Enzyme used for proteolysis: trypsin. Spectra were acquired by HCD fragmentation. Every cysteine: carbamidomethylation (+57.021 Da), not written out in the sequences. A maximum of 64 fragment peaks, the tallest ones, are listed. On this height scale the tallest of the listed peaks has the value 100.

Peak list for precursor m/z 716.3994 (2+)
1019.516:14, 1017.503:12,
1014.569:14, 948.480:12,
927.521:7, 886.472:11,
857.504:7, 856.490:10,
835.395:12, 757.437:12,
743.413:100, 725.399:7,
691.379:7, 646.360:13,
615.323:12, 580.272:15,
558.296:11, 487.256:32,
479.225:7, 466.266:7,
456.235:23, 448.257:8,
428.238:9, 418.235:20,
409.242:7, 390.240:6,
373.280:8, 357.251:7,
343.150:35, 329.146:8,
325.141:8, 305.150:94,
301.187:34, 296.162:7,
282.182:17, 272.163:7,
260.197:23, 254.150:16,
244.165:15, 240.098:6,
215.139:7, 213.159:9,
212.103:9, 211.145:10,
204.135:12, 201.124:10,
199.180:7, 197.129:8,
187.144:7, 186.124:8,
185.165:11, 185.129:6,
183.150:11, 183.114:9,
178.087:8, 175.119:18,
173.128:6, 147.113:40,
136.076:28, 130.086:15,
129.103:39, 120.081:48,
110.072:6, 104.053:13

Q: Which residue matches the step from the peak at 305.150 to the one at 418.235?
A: Difference 113.085, in line with leucine or isoleucine (L/I) (residue mass 113.084).

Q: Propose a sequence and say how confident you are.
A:
- [+42.0106]-YVISAIPPTLGMK - almost certain

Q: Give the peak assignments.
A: imm. M 104.053, y1-18 129.103, y1-17 130.086, imm. Y 136.076, y1 147.113, internal IS-28 173.128, a1 178.087, internal IS-18 183.114, internal IP-28 183.150, internal AI 185.129, internal VI-28 185.165, internal TL-28 187.144, internal TL-18 197.129, internal IS 201.124, internal IP 211.145, internal VI 213.159, internal TL 215.139, internal ISA-18 254.150, internal ISA 272.163, internal AIP 282.182, internal PPT 296.162, b2 305.150, a3 390.240, internal IPPT 409.242, b3 418.235, y4 448.257, internal PPTLG 466.266, b4-18 487.256, b5-18 558.296, y6 646.360, y7-18 725.399, y7 743.413, y8 856.490, y9 927.521, y10 1014.569

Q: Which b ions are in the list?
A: b2 and b3.

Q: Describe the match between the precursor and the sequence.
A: Expected m/z 716.3994; deviation -0.1 ppm.